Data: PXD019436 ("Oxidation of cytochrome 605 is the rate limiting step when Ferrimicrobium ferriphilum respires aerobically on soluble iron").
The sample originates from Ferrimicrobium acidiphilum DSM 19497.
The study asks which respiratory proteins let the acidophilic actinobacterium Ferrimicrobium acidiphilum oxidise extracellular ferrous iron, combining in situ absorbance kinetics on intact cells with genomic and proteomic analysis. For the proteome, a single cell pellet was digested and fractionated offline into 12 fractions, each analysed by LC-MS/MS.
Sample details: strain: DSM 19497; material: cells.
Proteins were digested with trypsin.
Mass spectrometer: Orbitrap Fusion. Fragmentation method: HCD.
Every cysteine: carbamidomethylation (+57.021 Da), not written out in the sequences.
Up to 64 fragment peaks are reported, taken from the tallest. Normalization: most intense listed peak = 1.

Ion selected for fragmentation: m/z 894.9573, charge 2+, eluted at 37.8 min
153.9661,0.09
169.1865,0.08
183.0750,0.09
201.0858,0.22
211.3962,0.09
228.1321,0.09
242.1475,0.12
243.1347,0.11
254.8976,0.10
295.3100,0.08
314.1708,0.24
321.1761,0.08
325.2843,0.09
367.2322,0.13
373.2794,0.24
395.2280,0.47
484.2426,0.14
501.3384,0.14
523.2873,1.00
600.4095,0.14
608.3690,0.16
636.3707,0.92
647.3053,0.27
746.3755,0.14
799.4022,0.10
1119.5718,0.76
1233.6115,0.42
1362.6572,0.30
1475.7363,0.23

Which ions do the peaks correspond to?
  183.0750 b2-H2O+
  201.0858 b2+
  243.1347 int(LE)
  314.1708 b3+
  321.1761 y3+
  484.2426 y4+
  647.3053 y5+
  746.3755 y6+
  799.4022 int(PYIVYY)
  1119.5718 y9+
  1233.6115 y10+
  1362.6572 y11+
  1475.7363 y12+

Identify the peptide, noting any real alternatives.
1. EAILENPYIVYYSSK, probability 0.99

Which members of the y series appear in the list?
y3, y4, y5, y6, y9, y10, y11 and y12.